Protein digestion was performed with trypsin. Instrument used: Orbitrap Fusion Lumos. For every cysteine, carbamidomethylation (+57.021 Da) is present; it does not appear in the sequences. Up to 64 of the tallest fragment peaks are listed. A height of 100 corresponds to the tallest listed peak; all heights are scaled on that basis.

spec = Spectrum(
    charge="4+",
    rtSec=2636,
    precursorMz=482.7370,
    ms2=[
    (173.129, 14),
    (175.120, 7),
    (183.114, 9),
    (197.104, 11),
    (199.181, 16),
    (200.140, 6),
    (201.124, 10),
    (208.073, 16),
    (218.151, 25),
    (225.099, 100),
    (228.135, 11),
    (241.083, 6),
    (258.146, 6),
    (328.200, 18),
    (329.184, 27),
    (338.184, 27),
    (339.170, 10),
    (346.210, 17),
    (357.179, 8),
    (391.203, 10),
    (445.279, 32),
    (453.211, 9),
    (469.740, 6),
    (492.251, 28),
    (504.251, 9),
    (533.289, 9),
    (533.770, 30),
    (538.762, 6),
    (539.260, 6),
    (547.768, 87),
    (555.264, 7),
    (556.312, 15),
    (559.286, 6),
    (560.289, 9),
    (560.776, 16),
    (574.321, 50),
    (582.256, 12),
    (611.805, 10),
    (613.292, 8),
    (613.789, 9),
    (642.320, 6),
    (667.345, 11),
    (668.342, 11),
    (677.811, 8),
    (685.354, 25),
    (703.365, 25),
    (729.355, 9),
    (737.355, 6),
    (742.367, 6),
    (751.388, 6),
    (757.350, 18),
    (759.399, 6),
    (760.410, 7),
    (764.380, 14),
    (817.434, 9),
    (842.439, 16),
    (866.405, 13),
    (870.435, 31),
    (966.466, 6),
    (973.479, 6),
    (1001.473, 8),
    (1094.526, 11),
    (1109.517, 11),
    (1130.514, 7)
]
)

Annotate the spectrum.
mz,ion
197.104,a(2)
200.140,y(2)-H2O
201.124,y(2)-NH3
218.151,y(2)
225.099,b(2)
228.135,internal VQ
328.200,y(3)-H2O
329.184,y(3)-NH3
338.184,b(3)
339.170,internal EVQ-H2O
346.210,y(3)
357.179,internal EVQ
445.279,y(4)
453.211,b(4)
538.762,b(9)-H2O++
539.260,b(9)-H2O++ isotope
547.768,b(9)++
556.312,y(5)-H2O
574.321,y(5)
582.256,b(5)
613.292,b(10)++
613.789,b(10)++ isotope
677.811,b(11)++
685.354,y(6)-H2O
703.365,y(6)
729.355,y(12)-H2O++
966.466,b(8)
1094.526,b(9)

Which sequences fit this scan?
SHLDEVREQMEEVQAK, 99%

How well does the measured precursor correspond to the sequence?
The calculated m/z is 482.7349, so the error is +4.3 ppm.

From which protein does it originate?
Apolipoprotein E (APOE, Q7M2U7), residues 257 to 272.

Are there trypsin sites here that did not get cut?
Uncut after R7; total 1.

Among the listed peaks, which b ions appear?
b2, b3, b4, b5, b8, b9, b10 and b11.